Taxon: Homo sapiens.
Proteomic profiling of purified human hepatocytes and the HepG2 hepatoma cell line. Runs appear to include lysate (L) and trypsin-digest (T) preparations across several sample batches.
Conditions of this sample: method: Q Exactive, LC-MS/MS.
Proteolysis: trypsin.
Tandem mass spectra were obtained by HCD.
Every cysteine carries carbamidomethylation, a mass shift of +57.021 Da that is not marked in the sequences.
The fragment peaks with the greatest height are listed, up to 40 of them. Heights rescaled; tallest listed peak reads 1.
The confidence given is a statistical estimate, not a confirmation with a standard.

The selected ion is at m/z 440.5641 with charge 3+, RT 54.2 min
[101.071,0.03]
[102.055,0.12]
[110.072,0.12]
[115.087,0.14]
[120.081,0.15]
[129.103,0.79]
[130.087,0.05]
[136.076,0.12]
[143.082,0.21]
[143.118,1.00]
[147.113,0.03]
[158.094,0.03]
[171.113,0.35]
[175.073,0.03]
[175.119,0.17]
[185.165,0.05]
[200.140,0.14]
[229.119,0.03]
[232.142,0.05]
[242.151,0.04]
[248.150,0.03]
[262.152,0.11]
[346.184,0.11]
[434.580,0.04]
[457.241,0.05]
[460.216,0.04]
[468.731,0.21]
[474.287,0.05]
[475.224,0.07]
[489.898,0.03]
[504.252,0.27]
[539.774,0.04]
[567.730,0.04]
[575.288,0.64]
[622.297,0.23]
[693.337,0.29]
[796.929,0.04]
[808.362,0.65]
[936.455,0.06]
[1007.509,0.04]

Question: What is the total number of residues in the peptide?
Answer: Peptide length = 13 residues.

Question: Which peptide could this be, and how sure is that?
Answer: AVAAAKDAFENGR, probability 0.99

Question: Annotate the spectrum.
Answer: 102.055 -> Imm-E, 115.087 -> internal AA-CO, 120.081 -> Imm-F, 143.082 -> internal AA, 143.118 -> a2, 158.094 -> y1-NH3, 171.113 -> b2, 175.119 -> y1, 200.140 -> internal AK, 232.142 -> y2, 242.151 -> b3, 248.150 -> b6-NH3++, 346.184 -> y3, 460.216 -> y8-NH3++, 468.731 -> y8++, 475.224 -> y4, 504.252 -> y9++, 539.774 -> y10++, 575.288 -> y11++, 622.297 -> y5, 693.337 -> y6, 808.362 -> y7, 936.455 -> y8